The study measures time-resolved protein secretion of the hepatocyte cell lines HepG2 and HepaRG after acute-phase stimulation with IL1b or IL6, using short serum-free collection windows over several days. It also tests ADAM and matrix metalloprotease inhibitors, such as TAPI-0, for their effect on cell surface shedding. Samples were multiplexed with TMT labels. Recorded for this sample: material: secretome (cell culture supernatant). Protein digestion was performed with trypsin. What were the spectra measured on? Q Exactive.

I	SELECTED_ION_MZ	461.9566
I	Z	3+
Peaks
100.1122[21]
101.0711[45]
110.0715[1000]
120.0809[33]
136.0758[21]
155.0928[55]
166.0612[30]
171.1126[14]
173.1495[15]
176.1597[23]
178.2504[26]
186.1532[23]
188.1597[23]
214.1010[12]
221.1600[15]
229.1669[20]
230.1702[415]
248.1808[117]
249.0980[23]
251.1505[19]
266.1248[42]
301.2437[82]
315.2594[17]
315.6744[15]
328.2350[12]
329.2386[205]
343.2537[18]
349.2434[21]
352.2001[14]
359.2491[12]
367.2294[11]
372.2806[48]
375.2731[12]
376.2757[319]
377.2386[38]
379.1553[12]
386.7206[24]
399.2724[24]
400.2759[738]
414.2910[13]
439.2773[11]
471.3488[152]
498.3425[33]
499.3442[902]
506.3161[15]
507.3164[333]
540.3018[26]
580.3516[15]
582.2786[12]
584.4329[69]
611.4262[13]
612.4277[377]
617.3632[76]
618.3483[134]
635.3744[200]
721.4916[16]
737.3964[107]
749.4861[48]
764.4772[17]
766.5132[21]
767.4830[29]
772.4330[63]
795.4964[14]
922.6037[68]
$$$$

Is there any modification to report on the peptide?
Yes, the peptide bears a TMT 6/10/11-plex tag on the N-terminus and a TMT 6/10/11-plex tag on K8.

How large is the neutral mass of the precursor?
Computed: 1382.848 Da. Method: (m/z − 1.00728) × 3.

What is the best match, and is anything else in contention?
[TMT6plex]-VAVIHQMK[TMT6plex] [99%]

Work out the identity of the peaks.
- 101.0711: imm(Q)
- 110.0715: imm(H)
- 171.1126: int AV
- 230.1702: whole tag
- 251.1505: int IH
- 266.1248: int HQ
- 301.2437: a1
- 329.2386: b1
- 359.2491: y1-17
- 372.2806: a2
- 376.2757: y1
- 386.7206: y4^2
- 400.2759: b2
- 439.2773: b6^2
- 471.3488: a3
- 499.3442: b3
- 507.3164: y2
- 584.4329: a4
- 612.4277: b4
- 617.3632: y3-18
- 618.3483: y3-17
- 635.3744: y3
- 721.4916: a5
- 749.4861: b5
- 772.4330: y4

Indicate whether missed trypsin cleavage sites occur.
Missed cleavages: none.

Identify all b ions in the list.
b1, b2, b3, b4, b5 and b6.

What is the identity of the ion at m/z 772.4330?
The ion observed at m/z 772.4330 is y4. It represents the last 4 residues (HQMK), charge 1+.